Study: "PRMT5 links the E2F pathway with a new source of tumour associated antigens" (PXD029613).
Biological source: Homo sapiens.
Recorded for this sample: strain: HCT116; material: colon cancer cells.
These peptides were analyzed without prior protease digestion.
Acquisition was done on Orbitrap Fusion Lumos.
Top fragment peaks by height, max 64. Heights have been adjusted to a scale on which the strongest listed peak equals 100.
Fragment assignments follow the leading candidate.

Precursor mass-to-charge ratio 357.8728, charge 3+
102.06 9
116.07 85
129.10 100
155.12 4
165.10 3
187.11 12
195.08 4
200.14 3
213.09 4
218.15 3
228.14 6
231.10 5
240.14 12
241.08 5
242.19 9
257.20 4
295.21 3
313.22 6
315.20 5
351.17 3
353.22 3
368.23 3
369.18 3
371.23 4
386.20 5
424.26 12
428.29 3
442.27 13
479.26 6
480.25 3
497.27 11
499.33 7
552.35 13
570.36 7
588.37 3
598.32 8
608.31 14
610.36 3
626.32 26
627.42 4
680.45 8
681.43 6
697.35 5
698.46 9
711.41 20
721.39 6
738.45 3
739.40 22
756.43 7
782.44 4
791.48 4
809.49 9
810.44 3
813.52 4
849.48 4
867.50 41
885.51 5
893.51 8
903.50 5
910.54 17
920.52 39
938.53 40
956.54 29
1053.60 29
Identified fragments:
116.07 → y(1)
187.11 → y(2)
315.20 → y(3)
428.29 → y(4)
813.52 → y(7)
885.51 → b(7)
956.54 → b(8)
241.08 → b(2)-18
369.18 → b(3)-18
497.27 → b(4)-18
626.32 → b(5)-18
739.40 → b(6)-18
867.50 → b(7)-18
938.53 → b(8)-18
102.06 → a(1)
231.10 → a(2)
313.22 → int. LKA
353.22 → int. KEL-18
371.23 → int. KEL
442.27 → int. ELKA
499.33 → int. KKEL
Peptide call: EEKKELKAP
Probability correct: 99%
Modified residues: none
Molecular formula: C47H82N12O16
Mass error: -0.6 ppm
Taxon: Homo sapiens